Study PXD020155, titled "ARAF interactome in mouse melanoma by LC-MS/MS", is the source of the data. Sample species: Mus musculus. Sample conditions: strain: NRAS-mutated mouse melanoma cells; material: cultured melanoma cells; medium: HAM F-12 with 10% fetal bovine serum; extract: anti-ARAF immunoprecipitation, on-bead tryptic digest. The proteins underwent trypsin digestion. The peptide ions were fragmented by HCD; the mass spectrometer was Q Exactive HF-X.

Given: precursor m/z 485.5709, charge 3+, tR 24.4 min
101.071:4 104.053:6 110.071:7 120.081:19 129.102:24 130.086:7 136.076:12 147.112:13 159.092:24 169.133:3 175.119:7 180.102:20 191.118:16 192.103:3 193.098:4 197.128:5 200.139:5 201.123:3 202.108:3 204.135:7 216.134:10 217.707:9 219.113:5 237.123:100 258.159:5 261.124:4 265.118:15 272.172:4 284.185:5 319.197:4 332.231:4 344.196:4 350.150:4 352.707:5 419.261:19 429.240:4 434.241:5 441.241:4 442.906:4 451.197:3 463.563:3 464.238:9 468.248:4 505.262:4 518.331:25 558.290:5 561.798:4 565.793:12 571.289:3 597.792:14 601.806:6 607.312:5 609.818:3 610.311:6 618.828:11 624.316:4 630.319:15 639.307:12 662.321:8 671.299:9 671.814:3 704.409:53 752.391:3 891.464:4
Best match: LM[Oxidation]LM[Oxidation]SRNEEATK
ID confidence: 90%
Elemental formula: C58H103N17O22S2
Calculated mass: 1453.6905 Da
Precursor mass error: +0.3 ppm
Bond coverage: 3 of 11
Order not fixed by the main ion series: L1-M2, L3-E9, A10-T11
Fragment assignments:
101.071 4 unknown
104.053 6 immonium M
110.071 7 unknown
120.081 19 unknown
129.102 24 y1-H2O
130.086 7 y1-NH3
136.076 12 unknown
147.112 13 y1
159.092 24 unknown
169.133 3 unknown
175.119 7 unknown
180.102 20 unknown
191.118 16 unknown
192.103 3 unknown
193.098 4 unknown
197.128 5 b2-CH4SO
200.139 5 unknown
201.123 3 unknown
202.108 3 unknown
204.135 7 unknown
216.134 10 unknown
217.707 9 unknown
219.113 5 unknown
237.123 100 unknown
258.159 5 unknown
261.124 4 b2
265.118 15 unknown
272.172 4 unknown
284.185 5 unknown
319.197 4 y3
332.231 4 unknown
344.196 4 unknown
350.150 4 unknown
352.707 5 unknown
419.261 19 unknown
429.240 4 unknown
434.241 5 unknown
441.241 4 unknown
442.906 4 unknown
451.197 3 unknown
463.563 3 unknown
464.238 9 precursor-CH4SO³⁺
468.248 4 unknown
505.262 4 unknown
518.331 25 unknown
558.290 5 unknown
561.798 4 unknown
565.793 12 y10-CH4SO²⁺
571.289 3 unknown
597.792 14 y10²⁺
601.806 6 unknown
607.312 5 unknown
609.818 3 unknown
610.311 6 unknown
618.828 11 unknown
624.316 4 unknown
630.319 15 unknown
639.307 12 unknown
662.321 8 unknown
671.299 9 unknown
671.814 3 unknown
704.409 53 unknown
752.391 3 unknown
891.464 4 unknown
Likely also present: TYWVSKGK, 2+, precursor 484.76. Ions: y2 204.14, b2 265.12, y3 332.23, y4 419.26, b3 451.20, y5 518.33, y6 704.41